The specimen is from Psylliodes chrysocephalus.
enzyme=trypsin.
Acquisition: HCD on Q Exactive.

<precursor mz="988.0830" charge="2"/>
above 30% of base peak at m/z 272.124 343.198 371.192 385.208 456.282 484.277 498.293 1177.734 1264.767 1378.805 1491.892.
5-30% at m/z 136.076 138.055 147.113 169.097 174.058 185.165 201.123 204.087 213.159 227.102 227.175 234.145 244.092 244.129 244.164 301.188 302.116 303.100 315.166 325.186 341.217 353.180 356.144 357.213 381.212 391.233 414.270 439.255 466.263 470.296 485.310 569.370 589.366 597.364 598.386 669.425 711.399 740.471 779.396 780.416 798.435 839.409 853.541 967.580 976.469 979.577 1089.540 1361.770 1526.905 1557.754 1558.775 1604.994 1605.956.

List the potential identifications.
VN(deam)GVIINSPLNLAAIALGPK, probability 0.98

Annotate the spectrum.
{"147.11": "y1", "185.17": "int VI-28", "213.16": "int VI", "227.18": "int II", "244.13": "a3", "244.16": "y2", "272.12": "b3", "301.19": "y3", "315.17": "int INS", "325.19": "int PLN", "341.22": "int IIN", "343.20": "a4", "353.18": "b4-18", "371.19": "b4", "385.21": "int N(deam)GVI", "414.27": "y4", "456.28": "a5", "466.26": "b5-18", "484.28": "b5", "485.31": "y5", "589.37": "y12^2", "597.36": "b6", "598.39": "y6", "669.43": "y7", "711.40": "b7", "740.47": "y8", "780.42": "b8-18", "798.44": "b8", "853.54": "y9", "967.58": "y10", "979.58": "precursor-17^2", "1177.73": "y12", "1264.77": "y13", "1361.77": "y14-17", "1378.81": "y14", "1491.89": "y15", "1604.99": "y16"}

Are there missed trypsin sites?
Missed cleavages: none.

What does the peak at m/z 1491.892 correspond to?
You are looking at y15 at m/z 1491.892, which corresponds to the last 15 residues (INSPLNLAAIALGPK), charge 1+.

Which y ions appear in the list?
y1, y2, y3, y4, y5, y6, y7, y8, y9, y10, y12, y13, y14, y15 and y16.

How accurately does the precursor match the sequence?
Referenced to the computed m/z of 988.0830, the error is 0.0 ppm.